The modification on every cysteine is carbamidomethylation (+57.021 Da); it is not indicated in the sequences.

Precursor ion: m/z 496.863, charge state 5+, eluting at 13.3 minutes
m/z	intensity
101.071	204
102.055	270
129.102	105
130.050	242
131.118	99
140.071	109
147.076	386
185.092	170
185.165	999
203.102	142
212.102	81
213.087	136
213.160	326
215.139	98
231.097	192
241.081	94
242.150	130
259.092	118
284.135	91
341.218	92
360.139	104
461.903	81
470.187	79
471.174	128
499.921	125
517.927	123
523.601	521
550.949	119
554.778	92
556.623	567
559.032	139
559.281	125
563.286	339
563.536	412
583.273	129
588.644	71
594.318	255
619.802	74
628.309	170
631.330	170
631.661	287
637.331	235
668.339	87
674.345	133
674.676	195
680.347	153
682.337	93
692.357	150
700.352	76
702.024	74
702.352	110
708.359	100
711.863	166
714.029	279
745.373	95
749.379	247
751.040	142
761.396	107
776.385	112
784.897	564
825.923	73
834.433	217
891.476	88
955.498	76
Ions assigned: y1 at 147.08 | y2 at 284.14 | y10²⁺ at 628.31 | y11²⁺ at 692.36 | y11³⁺ at 461.90 | y12²⁺ at 749.38 | y12³⁺ at 499.92 | y13²⁺ at 784.90 | y13³⁺ at 523.60 | y14²⁺ at 834.43 | y14³⁺ at 556.62 | y15³⁺ at 594.32 | y16²⁺ at 955.50 | y16³⁺ at 637.33 | y17³⁺ at 680.35 | y18³⁺ at 714.03 | b2 at 213.16 | b3 at 341.22 | b6 at 700.35 | y1-NH3 at 130.05 | y10-NH3²⁺ at 619.80 | y13-NH3²⁺ at 776.39 | y14-NH3²⁺ at 825.92 | b6-H2O at 682.34 | a2 at 185.17 | internal TE-CO at 203.10 | internal TE-H2O at 213.09 | internal TE at 231.10 | internal EE-H2O at 241.08 | internal LQ at 242.15 | internal EE at 259.09 | internal TEE at 360.14 | Q immonium at 101.07 | E immonium at 102.06
Proposed peptide: VLQTEELVANKQQRETKNSHQ
Certainty: 0.99
PTMs: none; Bond coverage: 12 of 20; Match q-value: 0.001; Protein: Semenogelin-1 (SEMG1, P04279); Residues: 195-215; Organism: Homo sapiens; Stretches of unproven order: V1-L2, Q12-S19

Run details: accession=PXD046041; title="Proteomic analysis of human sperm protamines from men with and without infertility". The sample originates from Homo sapiens. Sample details: material: sperm; extract: acid-extracted protamines, gel bands of protamine 1 and 2. Digested with chymotrypsin. These spectra were measured on Orbitrap Fusion Lumos.